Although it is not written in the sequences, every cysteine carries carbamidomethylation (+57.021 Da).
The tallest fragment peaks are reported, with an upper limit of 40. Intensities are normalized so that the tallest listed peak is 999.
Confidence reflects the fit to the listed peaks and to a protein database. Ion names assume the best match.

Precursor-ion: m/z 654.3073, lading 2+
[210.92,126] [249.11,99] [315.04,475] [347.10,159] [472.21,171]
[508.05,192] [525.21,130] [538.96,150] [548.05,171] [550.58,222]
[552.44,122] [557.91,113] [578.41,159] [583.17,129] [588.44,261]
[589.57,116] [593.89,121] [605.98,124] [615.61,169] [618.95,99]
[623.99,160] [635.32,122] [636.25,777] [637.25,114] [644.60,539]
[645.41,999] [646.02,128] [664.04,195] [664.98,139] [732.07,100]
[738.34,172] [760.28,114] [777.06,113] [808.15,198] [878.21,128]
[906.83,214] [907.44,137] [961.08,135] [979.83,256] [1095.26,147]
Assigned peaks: y3 = 347.10, y11^2 = 618.95, precursor-H2O^2 = 645.41, y6 = 664.04, y7-NH3 = 760.28, y7 = 777.06
Hits:
  ATTEQLSTEDGR 0.90
Formula: C51H86N16O24
Calculated monoisotopic mass: 1306.6001 Da
Share of listed intensity explained: 20%
Bonds covered: 4 of 11
Protein match: NADP-dependent oxidoreductase domain-containing protein (KP509_12G090200, A0A8T2TQP6)
Location: 199-210
Organism: Ceratopteris richardii
Observed mass: 1306.600 Da
Residues the ladder does not order: T2-Q5, S7-E9, D10-R12

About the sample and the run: The sample was sourced from Ceratopteris richardii. Experimental condition: run type: fraction series; material: frond extract; extract: native extract, size exclusion chromatography. The protease used was trypsin. Note that the instrument was Orbitrap Fusion. Fragment tolerance: 0.5 m/z.